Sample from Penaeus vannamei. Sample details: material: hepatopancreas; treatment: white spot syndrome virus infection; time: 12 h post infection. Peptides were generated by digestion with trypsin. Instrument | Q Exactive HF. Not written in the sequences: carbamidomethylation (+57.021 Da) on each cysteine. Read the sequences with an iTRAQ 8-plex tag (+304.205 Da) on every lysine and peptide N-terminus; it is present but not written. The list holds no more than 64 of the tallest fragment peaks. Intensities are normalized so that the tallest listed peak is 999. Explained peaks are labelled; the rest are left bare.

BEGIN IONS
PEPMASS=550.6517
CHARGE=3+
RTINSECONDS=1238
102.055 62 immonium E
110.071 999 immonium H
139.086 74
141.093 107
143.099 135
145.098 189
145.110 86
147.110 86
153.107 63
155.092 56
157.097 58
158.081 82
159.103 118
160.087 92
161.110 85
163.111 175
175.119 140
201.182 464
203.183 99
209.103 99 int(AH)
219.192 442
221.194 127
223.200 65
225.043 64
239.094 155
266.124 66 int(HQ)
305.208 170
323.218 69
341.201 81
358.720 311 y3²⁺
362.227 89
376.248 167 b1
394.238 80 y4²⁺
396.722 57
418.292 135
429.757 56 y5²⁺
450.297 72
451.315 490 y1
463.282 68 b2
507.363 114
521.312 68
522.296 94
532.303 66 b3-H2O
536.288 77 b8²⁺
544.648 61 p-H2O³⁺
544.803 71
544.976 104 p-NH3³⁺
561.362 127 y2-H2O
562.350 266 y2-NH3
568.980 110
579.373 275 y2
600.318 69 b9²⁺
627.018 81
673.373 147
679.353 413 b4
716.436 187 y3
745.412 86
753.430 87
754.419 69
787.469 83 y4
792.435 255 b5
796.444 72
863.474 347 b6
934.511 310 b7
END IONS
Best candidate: ASSELAAHQK (confidence 99%)
Formula: C57[13C]14H120N20[15N]2O22; Theoretical neutral mass: 1648.9358 Da; Mass error: -1.5 ppm; Explained intensity: 52%; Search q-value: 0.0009; Protein match: Proteasome subunit alpha type (C7M84_005463, A0A3R7MGN6); Location: 52-61; Taxon: Penaeus vannamei; Observed mass: 1648.933 Da; Order not shown by the fragments: S3-E4